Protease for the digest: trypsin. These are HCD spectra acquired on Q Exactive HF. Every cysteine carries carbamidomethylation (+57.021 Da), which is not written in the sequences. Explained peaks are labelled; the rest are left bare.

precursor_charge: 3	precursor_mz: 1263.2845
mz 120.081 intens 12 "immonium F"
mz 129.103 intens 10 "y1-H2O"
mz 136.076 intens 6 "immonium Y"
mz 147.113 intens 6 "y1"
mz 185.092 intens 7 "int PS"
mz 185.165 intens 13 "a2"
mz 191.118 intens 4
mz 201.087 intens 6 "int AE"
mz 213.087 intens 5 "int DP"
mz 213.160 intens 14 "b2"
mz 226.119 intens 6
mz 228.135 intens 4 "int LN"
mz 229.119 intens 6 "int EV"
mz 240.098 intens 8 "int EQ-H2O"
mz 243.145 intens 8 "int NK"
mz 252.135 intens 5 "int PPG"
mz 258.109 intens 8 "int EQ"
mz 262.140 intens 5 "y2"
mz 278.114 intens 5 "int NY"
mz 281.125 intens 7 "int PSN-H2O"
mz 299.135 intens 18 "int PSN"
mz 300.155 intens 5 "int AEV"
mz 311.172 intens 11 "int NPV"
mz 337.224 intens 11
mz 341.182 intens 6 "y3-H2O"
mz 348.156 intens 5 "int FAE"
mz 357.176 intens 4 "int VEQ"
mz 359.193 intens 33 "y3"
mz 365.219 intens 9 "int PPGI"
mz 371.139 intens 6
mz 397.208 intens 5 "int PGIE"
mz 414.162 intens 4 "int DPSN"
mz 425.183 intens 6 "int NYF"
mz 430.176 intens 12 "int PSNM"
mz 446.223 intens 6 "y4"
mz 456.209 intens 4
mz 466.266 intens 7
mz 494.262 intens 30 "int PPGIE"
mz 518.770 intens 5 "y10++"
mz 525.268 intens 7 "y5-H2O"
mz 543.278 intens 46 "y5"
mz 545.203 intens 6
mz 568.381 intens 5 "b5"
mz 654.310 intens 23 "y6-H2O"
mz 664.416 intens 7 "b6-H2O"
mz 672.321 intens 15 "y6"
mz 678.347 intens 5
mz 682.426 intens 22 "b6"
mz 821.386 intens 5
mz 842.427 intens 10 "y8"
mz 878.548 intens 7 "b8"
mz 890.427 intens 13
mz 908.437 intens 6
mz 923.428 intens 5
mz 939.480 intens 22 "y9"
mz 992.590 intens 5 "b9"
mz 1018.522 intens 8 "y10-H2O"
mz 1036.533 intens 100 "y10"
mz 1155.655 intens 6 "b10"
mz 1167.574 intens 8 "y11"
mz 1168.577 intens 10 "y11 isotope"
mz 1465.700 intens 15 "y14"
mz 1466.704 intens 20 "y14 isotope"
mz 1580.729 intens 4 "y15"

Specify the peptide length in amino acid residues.
Length: 34 residues.

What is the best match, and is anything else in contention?
LVLNKNPVNYFAEVEQMAFDPSNMPPGIEPSPDK
Certainty: 99%

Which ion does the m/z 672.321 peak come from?
The m/z 672.321 peak is y6, meaning the last 6 residues (EPSPDK), charge 1+.

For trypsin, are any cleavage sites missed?
1 (after K5).

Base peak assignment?
Identity of m/z 1036.533: y10 - the last 10 residues (PPGIEPSPDK), charge 1+.

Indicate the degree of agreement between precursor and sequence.
We calculate m/z 1263.2831, so the error is +1.1 ppm.